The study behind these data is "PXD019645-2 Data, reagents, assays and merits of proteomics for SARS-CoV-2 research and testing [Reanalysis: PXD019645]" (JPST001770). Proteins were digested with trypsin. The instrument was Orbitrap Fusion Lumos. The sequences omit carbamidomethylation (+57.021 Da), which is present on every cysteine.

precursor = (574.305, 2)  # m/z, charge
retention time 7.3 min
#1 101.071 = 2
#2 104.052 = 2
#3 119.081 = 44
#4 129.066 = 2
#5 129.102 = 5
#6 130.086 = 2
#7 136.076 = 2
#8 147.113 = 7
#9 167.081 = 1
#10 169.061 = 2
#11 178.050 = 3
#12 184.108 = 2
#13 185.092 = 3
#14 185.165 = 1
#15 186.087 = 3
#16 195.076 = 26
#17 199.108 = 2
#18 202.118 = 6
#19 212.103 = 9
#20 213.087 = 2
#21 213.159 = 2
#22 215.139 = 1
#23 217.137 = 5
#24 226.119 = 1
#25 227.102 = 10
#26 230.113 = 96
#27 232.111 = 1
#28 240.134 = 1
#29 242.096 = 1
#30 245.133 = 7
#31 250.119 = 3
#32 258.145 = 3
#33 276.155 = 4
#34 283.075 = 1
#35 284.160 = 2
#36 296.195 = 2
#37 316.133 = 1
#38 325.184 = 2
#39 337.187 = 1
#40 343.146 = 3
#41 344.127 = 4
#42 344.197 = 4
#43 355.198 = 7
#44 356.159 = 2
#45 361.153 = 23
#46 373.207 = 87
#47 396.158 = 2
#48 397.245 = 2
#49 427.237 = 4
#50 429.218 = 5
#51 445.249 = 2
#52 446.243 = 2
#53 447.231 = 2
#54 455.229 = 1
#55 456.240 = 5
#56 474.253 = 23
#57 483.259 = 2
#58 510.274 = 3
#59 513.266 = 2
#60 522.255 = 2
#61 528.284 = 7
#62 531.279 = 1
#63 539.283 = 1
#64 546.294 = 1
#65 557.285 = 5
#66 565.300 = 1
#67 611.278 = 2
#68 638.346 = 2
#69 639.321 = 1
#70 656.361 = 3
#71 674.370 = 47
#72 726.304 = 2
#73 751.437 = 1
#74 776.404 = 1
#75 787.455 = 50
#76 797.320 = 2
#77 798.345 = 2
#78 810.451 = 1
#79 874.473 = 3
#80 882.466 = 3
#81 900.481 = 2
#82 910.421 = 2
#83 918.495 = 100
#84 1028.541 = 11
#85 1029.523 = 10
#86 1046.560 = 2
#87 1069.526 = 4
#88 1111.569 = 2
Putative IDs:
1) TQMLVTTPEK (confidence 0.99)
Theoretical neutral mass: 1146.5955 Da
Share of listed intensity explained: 75%
Bond coverage: 8 of 9
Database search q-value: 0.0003
Order not fixed by the main ion series: V5-T6
Fragment ions: 147.11 y1, 276.16 y2, 373.21 y3, 474.25 y4, 674.37 y6, 787.46 y7, 918.50 y8, 1046.56 y9, 230.11 b2, 361.15 b3, 129.10 y1-H2O, 130.09 y1-NH3, 258.15 y2-H2O, 355.20 y3-H2O, 456.24 y4-H2O, 656.36 y6-H2O, 900.48 y8-H2O, 1028.54 y9-H2O, 1029.52 y9-NH3, 212.10 b2-H2O, 213.09 b2-NH3, 343.15 b3-H2O, 344.13 b3-NH3, 202.12 a2, 565.30 precursor-H2O^2, 185.17 internal-LV-CO, 199.11 internal-TP, 213.16 internal-LV, 217.14 internal-ML-CO, 227.10 internal-PE, 245.13 internal-ML, 344.20 internal-MLV, 445.25 internal-MLVT, 101.07 imm. Q, 104.05 imm. M